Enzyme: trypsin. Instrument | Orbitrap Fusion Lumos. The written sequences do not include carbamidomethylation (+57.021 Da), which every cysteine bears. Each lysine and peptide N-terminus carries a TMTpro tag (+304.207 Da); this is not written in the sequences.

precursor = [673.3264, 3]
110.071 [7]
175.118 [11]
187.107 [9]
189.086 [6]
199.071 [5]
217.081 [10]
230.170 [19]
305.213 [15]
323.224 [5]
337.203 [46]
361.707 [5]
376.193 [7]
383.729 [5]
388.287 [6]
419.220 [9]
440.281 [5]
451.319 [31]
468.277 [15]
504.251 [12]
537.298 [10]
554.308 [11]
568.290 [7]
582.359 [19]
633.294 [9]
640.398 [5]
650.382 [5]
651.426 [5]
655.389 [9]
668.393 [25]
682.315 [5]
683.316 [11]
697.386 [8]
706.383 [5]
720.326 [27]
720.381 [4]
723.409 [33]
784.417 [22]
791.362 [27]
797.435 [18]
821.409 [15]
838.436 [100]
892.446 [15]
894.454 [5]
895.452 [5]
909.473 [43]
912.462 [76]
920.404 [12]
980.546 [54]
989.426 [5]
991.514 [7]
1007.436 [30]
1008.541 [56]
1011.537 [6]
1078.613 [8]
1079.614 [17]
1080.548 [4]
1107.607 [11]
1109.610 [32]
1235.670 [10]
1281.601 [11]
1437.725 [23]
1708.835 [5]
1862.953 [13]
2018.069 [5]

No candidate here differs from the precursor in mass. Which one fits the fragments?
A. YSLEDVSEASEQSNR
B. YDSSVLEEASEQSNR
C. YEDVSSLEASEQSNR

YSLEDVSEASEQSNR, listed as A. Ion matches (b and y): 13 for A, 8 for B and 8 for C.

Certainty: 0.99
Matched peaks: y1 175.118 | tag ion 305.213 | y3 376.193 | a1 440.281 | b1 468.277 | y4 504.251 | b2-18 537.298 | y5 633.294 | a3 640.398 | b3-18 650.382 | b3 668.393 | y6 720.326 | y7 791.362 | b4 797.435 | b5-18 894.454 | b5-18 13C 895.452 | b5 912.462 | y8 920.404 | y9-18 989.426 | y9 1007.436 | b6 1011.537 | b7-18 1080.548
Apparently also in the isolation window: RFDDAVVQSDMK, 3+, precursor 673.70. Ions: y1 451.319 | y2 582.359 | y3 697.386 | b3 723.409 | y4 784.417 | b4 838.436 | b5 909.473 | b6 1008.541 | b7 1107.607 | b8 1235.670 | b10 1437.725